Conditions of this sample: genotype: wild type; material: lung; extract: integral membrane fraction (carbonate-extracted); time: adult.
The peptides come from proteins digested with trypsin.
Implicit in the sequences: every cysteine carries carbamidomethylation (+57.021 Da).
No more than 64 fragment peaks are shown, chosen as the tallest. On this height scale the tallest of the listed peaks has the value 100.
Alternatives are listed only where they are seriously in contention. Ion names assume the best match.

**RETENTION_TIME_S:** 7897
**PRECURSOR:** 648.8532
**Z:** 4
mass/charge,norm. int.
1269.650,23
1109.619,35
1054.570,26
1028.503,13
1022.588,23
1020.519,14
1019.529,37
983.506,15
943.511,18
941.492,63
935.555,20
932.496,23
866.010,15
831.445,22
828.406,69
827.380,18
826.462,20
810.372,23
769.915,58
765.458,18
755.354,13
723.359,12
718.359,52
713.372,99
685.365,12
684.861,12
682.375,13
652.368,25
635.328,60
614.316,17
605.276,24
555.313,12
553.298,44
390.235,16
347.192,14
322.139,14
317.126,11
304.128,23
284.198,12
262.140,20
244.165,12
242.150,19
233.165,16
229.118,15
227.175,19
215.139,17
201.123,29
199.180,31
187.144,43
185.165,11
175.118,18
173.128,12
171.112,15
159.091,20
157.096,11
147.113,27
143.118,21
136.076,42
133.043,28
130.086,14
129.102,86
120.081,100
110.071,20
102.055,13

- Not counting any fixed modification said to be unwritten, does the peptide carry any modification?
  No modification to report.

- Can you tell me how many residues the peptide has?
  Residues: 24.

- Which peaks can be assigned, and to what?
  [(147.11, "y1"), (262.14, "y2"), (390.24, "y3"), (553.30, "y4"), (652.37, "y5"), (935.56, "y8"), (1022.59, "y9"), (1109.62, "y10"), (555.31, "y10^2"), (1269.65, "y11"), (635.33, "y11^2"), (684.86, "y12^2"), (769.92, "y14^2"), (826.46, "y15^2"), (614.32, "b6"), (828.41, "b8"), (941.49, "b9"), (1054.57, "b10"), (129.10, "y1-18"), (130.09, "y1-17"), (143.12, "int. LG-28"), (157.10, "int. GV"), (171.11, "int. LG"), (199.18, "int. II-28"), (201.12, "int. DL-28"), (227.18, "int. II"), (229.12, "int. DL"), (284.20, "int. ILG"), (317.13, "int. GVC"), (102.06, "imm(E)"), (133.04, "imm(C(cam))"), (136.08, "imm(Y)"), (685.37, "y12^2 isotope")]

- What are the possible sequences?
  {"AKDLEGVDIILGVCSSGLLVYKDK": "99%"}

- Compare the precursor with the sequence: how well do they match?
  Calculated m/z: 648.8543; error: -1.7 ppm.